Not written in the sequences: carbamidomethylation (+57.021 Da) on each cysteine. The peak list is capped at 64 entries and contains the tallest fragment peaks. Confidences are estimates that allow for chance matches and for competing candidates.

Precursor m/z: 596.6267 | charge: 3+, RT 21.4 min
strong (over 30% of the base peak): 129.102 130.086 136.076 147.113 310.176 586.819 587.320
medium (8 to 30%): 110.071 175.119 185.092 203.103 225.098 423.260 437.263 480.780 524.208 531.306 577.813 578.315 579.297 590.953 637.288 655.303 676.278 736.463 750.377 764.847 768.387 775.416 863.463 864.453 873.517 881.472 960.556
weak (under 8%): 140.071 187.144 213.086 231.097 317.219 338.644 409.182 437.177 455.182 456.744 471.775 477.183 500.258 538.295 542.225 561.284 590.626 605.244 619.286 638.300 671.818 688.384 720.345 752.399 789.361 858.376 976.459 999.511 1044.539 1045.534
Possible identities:
- HN(-nh3)NQQALSHSIEEGLK, 30%
- HNN(-nh3)QQALSHSIEEGLK, 30%
- HNNQ(-nh3)QALSHSIEEGLK, 10%
These differ only in where the modification sits.
Matched peaks (first sequence): H immonium = 110.071 | y1-H2O = 129.102 | y1-NH3 = 130.086 | y1 = 147.113 | y3 = 317.219 | b6 2+ = 338.644 | y8 2+ = 456.744 | b4 = 477.183 | y9 2+ = 500.258 | b10-NH3 2+ = 542.225 | precursor-H2O 3+ = 590.626 | precursor-NH3 3+ = 590.953 | b5 = 605.244 | b12 2+ = 671.818 | b6 = 676.278 | y6 = 688.384 | b14 2+ = 764.847 | y14-H2O 2+ = 768.387 | y7 = 775.416 | b7 = 789.361 | b8-H2O = 858.376 | y9 = 999.511

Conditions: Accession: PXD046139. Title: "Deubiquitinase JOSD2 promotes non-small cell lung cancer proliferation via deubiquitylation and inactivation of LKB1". The sample derives from Homo sapiens. The sample: material: cell lysate affinity pull-down. The enzyme used for digestion was trypsin. The instrument was Q Exactive Plus, and the fragmentation method was HCD.